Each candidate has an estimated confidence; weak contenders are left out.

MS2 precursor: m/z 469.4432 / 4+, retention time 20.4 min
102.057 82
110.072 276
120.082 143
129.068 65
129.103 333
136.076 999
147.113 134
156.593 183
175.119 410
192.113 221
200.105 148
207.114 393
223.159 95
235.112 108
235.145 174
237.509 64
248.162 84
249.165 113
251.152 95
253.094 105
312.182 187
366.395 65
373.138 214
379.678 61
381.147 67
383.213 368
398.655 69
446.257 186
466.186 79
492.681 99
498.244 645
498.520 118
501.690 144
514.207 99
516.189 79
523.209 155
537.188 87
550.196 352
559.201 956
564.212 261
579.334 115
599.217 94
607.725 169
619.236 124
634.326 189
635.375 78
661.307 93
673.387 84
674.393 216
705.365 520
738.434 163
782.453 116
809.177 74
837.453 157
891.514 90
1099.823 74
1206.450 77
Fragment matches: y(1) 175.119 | y(2) 312.182 | y(2)²⁺ 156.593 | y(3) 383.213 | y(3)²⁺ 192.113 | y(4) 498.244 | y(5) 661.307 | y(9)²⁺ 619.236 | b(2) 253.094 | b(10)²⁺ 559.201 | b(11)²⁺ 607.725 | b(10)-H2O²⁺ 550.196 | internal AG 129.068 | imm. H 110.072 | imm. Y 136.076
Top candidate: DHAGVGTYYDPYDAHR plus a calcium ion in place of two protons (+37.947 Da), site not determined, probable
Precursor neutral mass: 1873.744 Da

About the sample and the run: The sample was prepared from Desulfofundulus sp. TPOSR. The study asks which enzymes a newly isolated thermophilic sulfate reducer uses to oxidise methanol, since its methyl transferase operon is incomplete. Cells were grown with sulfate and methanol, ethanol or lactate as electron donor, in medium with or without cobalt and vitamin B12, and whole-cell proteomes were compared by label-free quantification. Digestion of the proteins employed trypsin. Acquisition details: instrument Orbitrap Exploris 480, fragmentation HCD.